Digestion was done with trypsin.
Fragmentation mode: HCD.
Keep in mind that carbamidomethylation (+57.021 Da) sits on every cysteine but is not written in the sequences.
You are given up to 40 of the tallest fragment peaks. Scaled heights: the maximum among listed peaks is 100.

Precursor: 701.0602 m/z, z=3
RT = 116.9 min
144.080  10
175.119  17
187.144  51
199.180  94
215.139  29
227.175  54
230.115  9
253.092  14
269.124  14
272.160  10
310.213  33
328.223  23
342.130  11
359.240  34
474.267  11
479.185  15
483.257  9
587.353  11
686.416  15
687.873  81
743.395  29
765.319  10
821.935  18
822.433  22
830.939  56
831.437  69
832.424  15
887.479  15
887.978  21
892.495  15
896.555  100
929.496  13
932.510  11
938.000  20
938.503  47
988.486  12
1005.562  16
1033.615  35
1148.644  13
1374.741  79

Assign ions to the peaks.
mz,ion
175.119,y1 +R
359.240,y3 +IA
474.267,y4 +D
587.353,y5 +L
686.416,y6 +V
896.555,y8 +PI
1033.615,y9 +H
1148.644,y10 +D
1374.741,y12 +PE
687.873,y12++
830.939,y15++ +GTQ
887.479,y16++ +I
938.000,y17++ +T
227.175,b2 +II
328.223,b3 +T
743.395,y13-NH3++
821.935,y15-H2O++
929.496,y17-NH3++
310.213,b3-H2O
199.180,a2
187.144,int. IT-CO
215.139,int. IT
230.115,int. TQ
253.092,int. DH
272.160,int. TIG
342.130,int. PED
479.185,int. PEDH
822.433,y15-H2O++ 13C
831.437,y15++ 13C
887.978,y16++ 13C

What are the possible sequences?
  IITIGTQPEDHPIVLDIAR 99%